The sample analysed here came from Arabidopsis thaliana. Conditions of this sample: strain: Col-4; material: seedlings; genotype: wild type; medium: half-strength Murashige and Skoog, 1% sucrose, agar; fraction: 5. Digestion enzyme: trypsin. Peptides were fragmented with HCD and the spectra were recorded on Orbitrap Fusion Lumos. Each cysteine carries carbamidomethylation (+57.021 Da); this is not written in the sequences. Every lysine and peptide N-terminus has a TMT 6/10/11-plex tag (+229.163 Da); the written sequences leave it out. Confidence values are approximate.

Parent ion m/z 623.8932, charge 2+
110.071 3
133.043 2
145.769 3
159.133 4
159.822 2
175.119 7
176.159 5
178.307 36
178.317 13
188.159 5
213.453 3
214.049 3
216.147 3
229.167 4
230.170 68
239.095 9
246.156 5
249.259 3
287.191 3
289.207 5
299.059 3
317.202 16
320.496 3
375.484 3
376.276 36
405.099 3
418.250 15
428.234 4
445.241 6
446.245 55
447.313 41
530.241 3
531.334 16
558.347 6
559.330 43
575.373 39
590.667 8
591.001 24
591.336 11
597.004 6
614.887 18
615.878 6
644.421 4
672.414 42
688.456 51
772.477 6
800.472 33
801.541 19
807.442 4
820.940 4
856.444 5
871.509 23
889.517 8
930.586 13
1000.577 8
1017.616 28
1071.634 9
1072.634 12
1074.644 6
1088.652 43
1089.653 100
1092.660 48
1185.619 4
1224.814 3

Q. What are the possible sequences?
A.
#1 SEILQAK (0.99)

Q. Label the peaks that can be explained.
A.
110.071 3 n/a
133.043 2 n/a
145.769 3 n/a
159.133 4 n/a
159.822 2 n/a
175.119 7 n/a
176.159 5 n/a
178.307 36 n/a
178.317 13 n/a
188.159 5 n/a
213.453 3 n/a
214.049 3 n/a
216.147 3 n/a
229.167 4 n/a
230.170 68 tag ion
239.095 9 n/a
246.156 5 n/a
249.259 3 n/a
287.191 3 n/a
289.207 5 a1
299.059 3 n/a
317.202 16 b1
320.496 3 n/a
375.484 3 n/a
376.276 36 y1
405.099 3 n/a
418.250 15 a2
428.234 4 b2-H2O
445.241 6 n/a
446.245 55 b2
447.313 41 y2
530.241 3 n/a
531.334 16 a3
558.347 6 y3-NH3
559.330 43 b3
575.373 39 y3
590.667 8 n/a
591.001 24 n/a
591.336 11 n/a
597.004 6 n/a
614.887 18 prec-H2O++
615.878 6 n/a
644.421 4 a4
672.414 42 b4
688.456 51 y4
772.477 6 a5
800.472 33 b5
801.541 19 y5
807.442 4 n/a
820.940 4 n/a
856.444 5 n/a
871.509 23 b6
889.517 8 n/a
930.586 13 y6
1000.577 8 n/a
1017.616 28 n/a
1071.634 9 n/a
1072.634 12 n/a
1074.644 6 n/a
1088.652 43 n/a
1089.653 100 n/a
1092.660 48 n/a
1185.619 4 n/a
1224.814 3 n/a